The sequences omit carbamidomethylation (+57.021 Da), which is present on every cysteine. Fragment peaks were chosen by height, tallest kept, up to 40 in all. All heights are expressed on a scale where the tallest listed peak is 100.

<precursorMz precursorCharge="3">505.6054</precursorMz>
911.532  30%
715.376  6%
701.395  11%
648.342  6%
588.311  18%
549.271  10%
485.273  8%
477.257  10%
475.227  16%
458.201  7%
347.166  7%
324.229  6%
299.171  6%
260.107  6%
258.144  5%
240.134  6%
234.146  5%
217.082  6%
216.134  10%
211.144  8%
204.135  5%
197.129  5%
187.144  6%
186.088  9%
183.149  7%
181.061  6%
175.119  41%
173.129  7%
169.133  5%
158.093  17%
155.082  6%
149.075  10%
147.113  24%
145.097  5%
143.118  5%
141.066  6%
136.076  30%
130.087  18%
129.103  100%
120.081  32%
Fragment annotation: 175.119 [y1 +R], 347.166 [y3 +GD], 475.227 [y4 +Q], 588.311 [y5 +I], 701.395 [y6 +I], 911.532 [y8 +PL], 260.107 [b2 +MQ], 158.093 [y1-NH3], 458.201 [y4-NH3], 299.171 [internal IQG], 324.229 [internal PLI]
Peptide call: MQESKPLIIQGDR (very high)
Mods: none
Precursor error: +1.4 ppm
Share of listed intensity explained: 31%
Bond coverage: 7 of 12
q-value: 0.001
Source protein: DNA 3'-5' helicase (TDE_2721, Q73J55)
Measured neutral mass: 1513.794 Da
Order not fixed by the main ion series: M1-Q2, E3-K5, P6-L7, G11-D12

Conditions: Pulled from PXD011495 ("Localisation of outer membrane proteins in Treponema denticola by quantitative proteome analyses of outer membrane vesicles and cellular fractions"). The sample under study is from Treponema denticola ATCC 35405. The sample: strain: ATCC 35405. Proteins were cut into peptides with trypsin. Instrument: Q Exactive, HCD.